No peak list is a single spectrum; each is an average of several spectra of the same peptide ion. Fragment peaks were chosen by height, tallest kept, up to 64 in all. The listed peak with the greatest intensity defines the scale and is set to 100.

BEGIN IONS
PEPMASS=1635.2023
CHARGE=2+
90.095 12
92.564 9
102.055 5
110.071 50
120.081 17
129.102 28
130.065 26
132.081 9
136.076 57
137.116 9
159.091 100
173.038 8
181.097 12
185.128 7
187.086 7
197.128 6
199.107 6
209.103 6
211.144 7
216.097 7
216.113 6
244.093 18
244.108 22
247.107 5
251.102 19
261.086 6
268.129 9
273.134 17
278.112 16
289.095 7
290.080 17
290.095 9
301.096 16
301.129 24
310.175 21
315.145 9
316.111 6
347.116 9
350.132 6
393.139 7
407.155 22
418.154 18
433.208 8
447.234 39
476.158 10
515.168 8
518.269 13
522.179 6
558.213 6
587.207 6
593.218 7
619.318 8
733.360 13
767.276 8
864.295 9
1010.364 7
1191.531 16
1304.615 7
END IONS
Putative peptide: AGWCADYNEPTSFLNTM[Oxidation]LSNSSMNTAHYK (low); AGWCADYNEPTSFLNTMLSNSSM[Oxidation]NTAHYK (very low)
Protein match: Periplasmic oligopeptide-binding protein OppA (oppA, P23843) | Residues: 440-468 | Organism: Escherichia coli
Marked peaks for the leading candidate: 159.09 = Imm-W, 136.08 = Imm-Y, 110.07 = Imm-H, 447.23 = y3, 129.10 = y1-H2O, 301.13 = internal HY, 244.11 = internal GW, 407.16 = internal YNE, 310.18 = y2, 418.15 = b4, 244.09 = internal NE, 290.08 = internal CAD, 120.08 = Imm-F, 273.13 = internal HY-CO, 278.11 = internal YN, 518.27 = y4, 733.36 = y6, 181.10 = internal PT-H2O, 476.16 = internal WCAD, 290.10 = internal WC, 315.15 = b3, 864.30 = b8-NH3, 347.12 = internal GWC, 767.28 = b7, 433.21 = internal PTSF, 619.32 = y5, 393.14 = internal DYN, 216.10 = internal NT, 1010.36 = b9, 522.18 = internal DYNE, 199.11 = internal PT, 216.11 = internal GW-CO, 209.10 = internal AH, 350.13 = internal ADY, 102.06 = Imm-E

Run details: Species of origin: Escherichia coli. Fragmented using HCD.